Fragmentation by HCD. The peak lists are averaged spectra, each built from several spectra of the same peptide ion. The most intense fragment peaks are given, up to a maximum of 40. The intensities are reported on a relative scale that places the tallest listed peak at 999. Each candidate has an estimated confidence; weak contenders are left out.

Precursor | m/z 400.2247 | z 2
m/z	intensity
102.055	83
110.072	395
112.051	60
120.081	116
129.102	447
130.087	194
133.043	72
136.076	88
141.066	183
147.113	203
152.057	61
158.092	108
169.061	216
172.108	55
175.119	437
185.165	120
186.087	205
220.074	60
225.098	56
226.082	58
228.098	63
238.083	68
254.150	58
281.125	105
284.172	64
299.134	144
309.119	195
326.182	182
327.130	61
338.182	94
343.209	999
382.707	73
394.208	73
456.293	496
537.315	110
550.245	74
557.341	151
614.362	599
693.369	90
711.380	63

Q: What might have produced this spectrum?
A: ANGTLPAR, 99%

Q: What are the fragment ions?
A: 158.092 a2, 169.061 b2-NH3, 175.119 y1, 186.087 b2, 225.098 b3-H2O, 226.082 b3-NH3, 326.182 y3-NH3, 327.130 b4-NH3, 343.209 y3, 456.293 y4, 557.341 y5, 614.362 y6, 711.380 y7-NH3